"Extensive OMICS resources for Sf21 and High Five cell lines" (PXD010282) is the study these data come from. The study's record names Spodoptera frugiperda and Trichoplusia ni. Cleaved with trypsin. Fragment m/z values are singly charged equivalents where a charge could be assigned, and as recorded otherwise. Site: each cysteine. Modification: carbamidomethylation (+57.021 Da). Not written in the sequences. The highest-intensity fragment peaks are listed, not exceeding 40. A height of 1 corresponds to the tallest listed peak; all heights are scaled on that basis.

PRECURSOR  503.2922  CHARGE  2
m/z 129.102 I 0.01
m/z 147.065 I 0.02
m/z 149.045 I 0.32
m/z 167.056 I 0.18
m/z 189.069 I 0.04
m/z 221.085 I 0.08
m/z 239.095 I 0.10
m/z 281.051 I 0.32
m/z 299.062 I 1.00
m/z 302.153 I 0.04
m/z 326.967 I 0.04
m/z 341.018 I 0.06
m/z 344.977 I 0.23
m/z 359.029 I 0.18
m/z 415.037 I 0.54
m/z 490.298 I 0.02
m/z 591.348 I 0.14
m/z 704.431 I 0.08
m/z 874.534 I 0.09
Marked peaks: 490.298 [y4]; 591.348 [y5]; 704.431 [y6]; 874.534 [y8]; 189.069 [b2]; 302.153 [b3]
Top candidate: MGLITTTIR - fairly confident
Modified residues: none; Molecular formula: C43H80N12O13S; Precursor error: +1.0 ppm; Explained intensity: 12%; From protein: peptidyl-tRNA hydrolase (LOC113502996, A0A7E5WIN9); Protein positions: 118-126; Organism: Trichoplusia ni; Residues the ladder does not order: T6-R9